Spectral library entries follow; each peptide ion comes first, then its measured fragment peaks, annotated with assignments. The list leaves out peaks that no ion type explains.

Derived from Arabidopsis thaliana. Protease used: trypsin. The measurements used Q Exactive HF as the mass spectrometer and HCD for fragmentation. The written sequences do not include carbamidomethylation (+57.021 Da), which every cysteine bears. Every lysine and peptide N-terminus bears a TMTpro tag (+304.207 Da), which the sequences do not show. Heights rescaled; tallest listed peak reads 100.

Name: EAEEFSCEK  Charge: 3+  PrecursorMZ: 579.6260
102.055 30 immonium E
120.081 100 immonium F
201.087 4 internal AE
207.113 3 internal FS-28
220.075 3 internal SC-28
235.108 2 internal FS
241.082 4 internal EE-18
248.070 5 internal SC
259.093 2 internal EE
262.086 5 internal CE-28
281.679 3 y_2-18^2
290.080 3 internal CE
305.214 23 whole tag
361.695 3 y_3-18^2
370.701 3 y_3^2
406.261 2 a_1
434.257 22 b_1
451.319 83 y_1
477.298 3 a_2
505.294 27 b_2
562.352 50 y_2-18
606.340 6 a_3
634.336 43 b_3
735.383 13 a_4
740.393 14 y_3
763.378 76 b_4
827.424 10 y_4
882.453 5 a_5
910.447 8 b_5
979.472 5 b_6-18
997.479 3 b_6
Est. probability: 99%

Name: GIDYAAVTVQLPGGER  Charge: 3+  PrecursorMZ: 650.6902
102.055 100 immonium E
136.076 67 immonium Y
175.119 22 y_1
305.213 39 whole tag
475.319 14 b_2
498.230 25 y_5-17
515.256 72 y_5
590.346 85 b_3
628.340 28 y_6
739.372 12 y_7-17
753.408 66 b_4
756.398 40 y_7
824.449 55 b_5
855.467 20 y_8
895.483 48 b_6
956.515 33 y_9
Est. probability: 99%

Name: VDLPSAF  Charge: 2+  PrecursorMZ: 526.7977
120.081 51 immonium F
157.097 6 internal PS-28
159.076 3 internal SA
166.086 32 y_1
167.081 26 internal PS-18
185.092 7 internal PS
237.123 8 y_2
238.118 5 internal PSA-18
256.129 2 internal PSA
305.214 9 whole tag
376.287 6 a_1
404.282 14 b_1
421.209 2 y_4
519.309 100 b_2
604.399 10 a_3
632.393 59 b_3
729.447 2 b_4
788.484 2 a_5
798.466 10 b_5-18
816.477 4 b_5
Est. probability: 98%

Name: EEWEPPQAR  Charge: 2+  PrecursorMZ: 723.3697
102.055 6 immonium E
112.087 7 immonium R-17
158.092 8 y_1-17
175.119 54 y_1
305.214 30 whole tag
323.172 7 internal PPQ
394.207 8 internal PPQA
406.262 32 a_1
434.256 12 b_1
454.239 6 y_4-17
551.293 29 y_5-17
563.298 10 b_2
568.320 100 y_5
721.383 5 a_3
749.376 12 b_3
878.419 27 b_4
883.443 10 y_7
1012.482 8 y_8
1271.619 5 b_8
1272.621 6 b_8 13C
1273.617 8 b_8 13C2
Est. probability: 98%

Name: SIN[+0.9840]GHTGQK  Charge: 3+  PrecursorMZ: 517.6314
101.071 3 immonium Q
110.072 100 immonium H
167.093 9 internal GH-28
195.088 8 internal GH
296.135 2 internal GHT
305.214 20 whole tag
364.251 2 a_1
392.246 9 b_1
407.723 4 b_5^2
451.320 38 y_1
458.247 2 b_6^2
477.335 2 a_2
505.331 5 b_2
562.351 4 y_2-17
579.379 4 y_2
620.357 18 b_3
636.400 14 y_3
677.379 33 b_4
737.447 8 y_4
Est. probability: 99%

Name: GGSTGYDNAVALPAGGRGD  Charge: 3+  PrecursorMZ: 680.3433
136.076 54 immonium Y
141.102 5 internal PA-28
158.092 4 internal NA-28
169.097 5 internal PA
171.113 4 internal AV
186.087 4 internal NA
193.097 5 internal GY-28
221.092 4 internal GY
226.119 3 internal PAG
230.077 10 internal DN
279.097 7 internal YD
301.114 5 internal DNA
305.214 3 whole tag
315.153 12 y_7^2
330.141 3 y_3-17
336.119 6 internal GYD
362.236 3 b_1
393.140 5 internal YDN
419.256 6 b_2
437.166 3 internal TGYD
439.241 5 internal PAGGR
450.162 3 internal GYDN
461.210 11 y_5
488.279 3 b_3-18
506.289 13 b_3
532.247 14 y_6
589.325 5 b_4-18
607.337 19 b_4
611.289 5 y_7-18
612.273 17 y_7-17
629.299 100 y_7
646.347 5 b_5-18
664.358 55 b_5
742.384 21 y_8
799.426 6 a_6
813.420 58 y_9
827.421 19 b_6
912.489 21 y_10
942.448 34 b_7
983.525 3 y_11
1056.489 8 b_8
1127.528 10 b_9
Est. probability: 99%